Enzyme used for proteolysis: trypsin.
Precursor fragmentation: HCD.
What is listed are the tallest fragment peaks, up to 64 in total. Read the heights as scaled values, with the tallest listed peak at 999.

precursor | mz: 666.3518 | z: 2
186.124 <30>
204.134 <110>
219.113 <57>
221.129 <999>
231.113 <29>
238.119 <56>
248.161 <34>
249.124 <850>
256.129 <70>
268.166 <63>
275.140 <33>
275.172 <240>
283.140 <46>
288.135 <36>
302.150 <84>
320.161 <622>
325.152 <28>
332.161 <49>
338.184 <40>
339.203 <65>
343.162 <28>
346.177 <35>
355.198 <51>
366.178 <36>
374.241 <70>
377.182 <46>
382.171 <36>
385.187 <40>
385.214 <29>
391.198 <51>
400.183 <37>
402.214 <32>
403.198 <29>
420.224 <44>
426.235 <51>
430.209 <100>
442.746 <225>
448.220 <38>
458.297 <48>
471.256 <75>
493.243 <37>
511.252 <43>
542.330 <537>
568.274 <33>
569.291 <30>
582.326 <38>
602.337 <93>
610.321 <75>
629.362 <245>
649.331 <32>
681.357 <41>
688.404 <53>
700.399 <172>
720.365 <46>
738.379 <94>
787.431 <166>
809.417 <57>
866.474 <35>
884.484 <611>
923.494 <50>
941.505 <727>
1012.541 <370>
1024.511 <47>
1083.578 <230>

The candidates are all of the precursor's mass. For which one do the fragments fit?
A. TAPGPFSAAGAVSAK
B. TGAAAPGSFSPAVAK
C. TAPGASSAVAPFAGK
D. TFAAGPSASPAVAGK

Choice D, TFAAGPSASPAVAGK. Totals of matched b and y ions: 0 for A, 0 for B, 2 for C and 17 for D.

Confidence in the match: 99%
Interpreted peaks: 186.124 -> y2-H2O, 204.134 -> y2, 219.113 -> internal FA, 221.129 -> a2, 231.113 -> b2-H2O, 238.119 -> internal PSA-H2O, 249.124 -> b2, 256.129 -> internal PSA, 268.166 -> internal PAV, 275.172 -> y3, 302.150 -> b3-H2O, 320.161 -> b3, 339.203 -> internal PAVA, 343.162 -> internal PSAS, 355.198 -> internal SPAV, 374.241 -> y4, 385.214 -> y9-H2O++, 391.198 -> b4, 420.224 -> a5, 430.209 -> b5-H2O, 442.746 -> y10++, 448.220 -> b5, 471.256 -> y11++, 511.252 -> internal PSASPA, 542.330 -> y6, 629.362 -> y7, 700.399 -> y8, 787.431 -> y9, 866.474 -> y10-H2O, 884.484 -> y10, 923.494 -> y11-H2O, 941.505 -> y11, 1012.541 -> y12, 1083.578 -> y13